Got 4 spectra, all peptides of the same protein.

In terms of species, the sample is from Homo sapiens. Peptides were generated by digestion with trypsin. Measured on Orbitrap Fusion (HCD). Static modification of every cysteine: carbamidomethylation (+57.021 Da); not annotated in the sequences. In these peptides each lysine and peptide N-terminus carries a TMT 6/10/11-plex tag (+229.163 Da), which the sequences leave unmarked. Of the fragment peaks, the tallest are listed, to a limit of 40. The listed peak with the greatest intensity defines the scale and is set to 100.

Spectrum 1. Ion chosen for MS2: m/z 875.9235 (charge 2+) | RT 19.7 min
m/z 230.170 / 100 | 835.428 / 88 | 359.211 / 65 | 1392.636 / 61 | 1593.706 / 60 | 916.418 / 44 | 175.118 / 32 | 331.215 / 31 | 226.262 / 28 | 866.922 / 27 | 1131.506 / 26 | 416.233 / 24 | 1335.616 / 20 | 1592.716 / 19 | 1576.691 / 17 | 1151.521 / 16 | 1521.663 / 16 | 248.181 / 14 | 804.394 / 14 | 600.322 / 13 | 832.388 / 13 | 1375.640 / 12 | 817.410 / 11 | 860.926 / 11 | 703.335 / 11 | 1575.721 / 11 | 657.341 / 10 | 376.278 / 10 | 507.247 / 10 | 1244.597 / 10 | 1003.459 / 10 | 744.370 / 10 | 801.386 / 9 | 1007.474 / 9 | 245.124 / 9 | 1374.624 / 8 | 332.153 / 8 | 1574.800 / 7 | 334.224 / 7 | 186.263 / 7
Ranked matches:
1. EGPSGSGDSQLSASSR [99%]
Annotated peaks: 175.12 y1, 230.17 cleaved tag, 245.12 y2-NH3, 331.22 a1, 332.15 y3-NH3, 359.21 b1, 416.23 b2, 507.25 y5, 600.32 b4, 657.34 b5, 744.37 b6, 801.39 b7, 817.41 y8-H2O, 835.43 y8, 866.92 p-H2O²⁺, 916.42 b8, 1003.46 b9, 1007.47 y10, 1131.51 b10, 1151.52 y12, 1244.60 b11, 1335.62 y14, 1374.62 y15-H2O, 1392.64 y15

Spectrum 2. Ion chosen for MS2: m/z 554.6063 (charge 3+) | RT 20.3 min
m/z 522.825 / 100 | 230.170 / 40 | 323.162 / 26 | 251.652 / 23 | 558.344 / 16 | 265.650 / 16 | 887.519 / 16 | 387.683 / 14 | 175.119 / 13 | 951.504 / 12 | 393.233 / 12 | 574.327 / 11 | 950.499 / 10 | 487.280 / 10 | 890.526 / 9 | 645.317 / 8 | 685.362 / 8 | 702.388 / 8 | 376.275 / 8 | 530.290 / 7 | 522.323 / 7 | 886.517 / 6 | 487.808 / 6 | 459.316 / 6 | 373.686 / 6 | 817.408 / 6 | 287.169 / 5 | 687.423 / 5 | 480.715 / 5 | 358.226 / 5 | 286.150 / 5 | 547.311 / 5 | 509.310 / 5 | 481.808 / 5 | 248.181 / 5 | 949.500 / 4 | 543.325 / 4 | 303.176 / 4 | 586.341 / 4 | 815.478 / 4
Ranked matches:
1. YHDEADQSALQR [99%]
Annotated peaks: 175.12 y1, 230.17 cleaved tag, 265.65 b2²⁺, 286.15 y2-NH3, 303.18 y2, 323.16 b3²⁺, 387.68 b4²⁺, 393.23 b1, 480.72 b6²⁺, 530.29 b2, 574.33 y5, 645.32 b3, 685.36 y6-NH3, 702.39 y6, 817.41 y7

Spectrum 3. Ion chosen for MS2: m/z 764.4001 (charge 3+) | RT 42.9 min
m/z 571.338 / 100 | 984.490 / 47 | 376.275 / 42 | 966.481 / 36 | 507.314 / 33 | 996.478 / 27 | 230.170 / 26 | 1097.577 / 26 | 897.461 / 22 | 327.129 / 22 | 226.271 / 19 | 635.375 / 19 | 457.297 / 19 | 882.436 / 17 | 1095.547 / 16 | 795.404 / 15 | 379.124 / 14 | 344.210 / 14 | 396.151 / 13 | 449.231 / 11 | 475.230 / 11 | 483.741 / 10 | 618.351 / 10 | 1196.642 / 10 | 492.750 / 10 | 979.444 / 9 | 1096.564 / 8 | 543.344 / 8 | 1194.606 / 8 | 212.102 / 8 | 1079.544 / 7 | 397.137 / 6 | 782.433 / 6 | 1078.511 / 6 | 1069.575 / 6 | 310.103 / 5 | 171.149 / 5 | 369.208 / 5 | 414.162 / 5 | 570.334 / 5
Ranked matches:
1. NLNPNDSIVVNSCQMK [99%]
Annotated peaks: 212.10 internal NP, 230.17 cleaved tag, 327.13 internal PND, 344.21 b1, 376.28 y1, 414.16 internal PNDS, 457.30 b2, 507.31 y2, 543.34 a3, 571.34 b3, 618.35 y3-NH3, 635.38 y3, 782.43 b5, 795.40 y4, 882.44 y5, 897.46 b6, 966.48 b7-H2O, 979.44 y6-NH3, 984.49 b7, 996.48 y6, 1069.58 a8, 1078.51 y7-NH3, 1095.55 y7, 1097.58 b8, 1194.61 y8, 1196.64 b9

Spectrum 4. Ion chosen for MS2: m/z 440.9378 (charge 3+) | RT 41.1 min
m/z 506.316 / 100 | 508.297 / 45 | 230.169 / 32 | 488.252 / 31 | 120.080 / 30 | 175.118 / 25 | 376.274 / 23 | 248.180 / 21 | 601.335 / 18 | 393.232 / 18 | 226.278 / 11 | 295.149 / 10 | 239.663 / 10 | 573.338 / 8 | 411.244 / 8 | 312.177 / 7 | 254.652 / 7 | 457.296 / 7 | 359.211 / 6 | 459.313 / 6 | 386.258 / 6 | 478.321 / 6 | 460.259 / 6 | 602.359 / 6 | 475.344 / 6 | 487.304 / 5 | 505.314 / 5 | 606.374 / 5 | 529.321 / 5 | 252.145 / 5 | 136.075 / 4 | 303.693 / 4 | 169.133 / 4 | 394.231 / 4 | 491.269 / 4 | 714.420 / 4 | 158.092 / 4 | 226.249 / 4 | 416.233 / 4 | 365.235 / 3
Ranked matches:
1. YIPPIPVHR [99%]
Annotated peaks: 136.08 immonium Y, 158.09 y1-NH3, 175.12 y1, 230.17 cleaved tag, 254.65 y4²⁺, 295.15 y2-NH3, 312.18 y2, 365.24 a1, 393.23 b1, 411.24 y3, 478.32 a2, 491.27 y4-NH3, 506.32 b2, 508.30 y4

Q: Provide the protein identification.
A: General transcription factor 3C polypeptide 1 (GTF3C1, Q12789).